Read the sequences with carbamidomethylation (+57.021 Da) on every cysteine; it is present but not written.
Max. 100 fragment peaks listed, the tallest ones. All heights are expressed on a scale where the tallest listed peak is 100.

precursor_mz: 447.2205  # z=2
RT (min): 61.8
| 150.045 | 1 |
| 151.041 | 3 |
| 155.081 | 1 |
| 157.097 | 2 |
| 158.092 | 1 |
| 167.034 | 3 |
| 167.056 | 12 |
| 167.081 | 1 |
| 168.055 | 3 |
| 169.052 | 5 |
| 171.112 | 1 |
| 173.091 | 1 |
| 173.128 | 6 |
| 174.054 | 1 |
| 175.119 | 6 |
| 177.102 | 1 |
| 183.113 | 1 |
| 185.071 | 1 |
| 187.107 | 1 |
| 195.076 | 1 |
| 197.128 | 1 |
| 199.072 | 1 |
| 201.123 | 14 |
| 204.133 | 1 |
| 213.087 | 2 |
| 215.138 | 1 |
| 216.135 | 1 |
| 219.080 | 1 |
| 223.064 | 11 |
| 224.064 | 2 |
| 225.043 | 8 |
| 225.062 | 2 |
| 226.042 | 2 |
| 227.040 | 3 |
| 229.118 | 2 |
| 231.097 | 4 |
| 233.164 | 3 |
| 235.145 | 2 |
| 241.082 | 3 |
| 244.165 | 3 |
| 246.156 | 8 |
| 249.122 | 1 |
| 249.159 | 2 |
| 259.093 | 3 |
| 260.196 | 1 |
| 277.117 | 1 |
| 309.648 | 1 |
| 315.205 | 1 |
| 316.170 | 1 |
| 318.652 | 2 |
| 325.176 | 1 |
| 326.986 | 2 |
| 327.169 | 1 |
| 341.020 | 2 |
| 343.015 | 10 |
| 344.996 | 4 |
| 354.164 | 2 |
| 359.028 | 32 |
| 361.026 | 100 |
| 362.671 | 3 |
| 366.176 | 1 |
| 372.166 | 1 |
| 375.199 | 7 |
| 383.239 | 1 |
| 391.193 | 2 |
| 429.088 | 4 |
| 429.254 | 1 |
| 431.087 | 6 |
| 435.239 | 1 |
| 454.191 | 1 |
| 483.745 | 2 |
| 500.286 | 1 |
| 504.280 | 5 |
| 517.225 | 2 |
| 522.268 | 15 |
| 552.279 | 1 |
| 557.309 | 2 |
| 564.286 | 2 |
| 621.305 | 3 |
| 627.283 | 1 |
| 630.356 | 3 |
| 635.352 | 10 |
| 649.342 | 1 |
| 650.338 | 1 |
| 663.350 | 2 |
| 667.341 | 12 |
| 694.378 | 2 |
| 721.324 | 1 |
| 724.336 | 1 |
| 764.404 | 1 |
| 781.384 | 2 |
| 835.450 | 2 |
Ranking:
1. EELFEAR: confident, 99%
PTMs: none
Intensity explained: 15%
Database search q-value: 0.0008
Precursor neutral mass: 892.426 Da
Cleavage: one end was not made by the enzyme
Residues the ladder does not order: none
Assignments: 175.119 is y1 +R; 246.156 is y2 +A; 375.199 is y3 +E; 522.268 is y4 +F; 635.352 is y5 +L; 259.093 is b2 +EE; 158.092 is y1-NH3; 241.082 is b2-H2O; 354.164 is b3-H2O; 231.097 is a2

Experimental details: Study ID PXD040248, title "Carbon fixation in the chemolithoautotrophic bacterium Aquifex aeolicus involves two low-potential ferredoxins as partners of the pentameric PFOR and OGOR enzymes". Source organism: Aquifex aeolicus. Experimental condition: strain: VF5; material: cells; medium: SME mineral medium with thiosulfate under H2/CO2; time: late exponential phase; extract: total protein extract (5% SDS), S-Trap digestion. For digestion, trypsin was used. MS instrument: Q Exactive | fragmentation: HCD.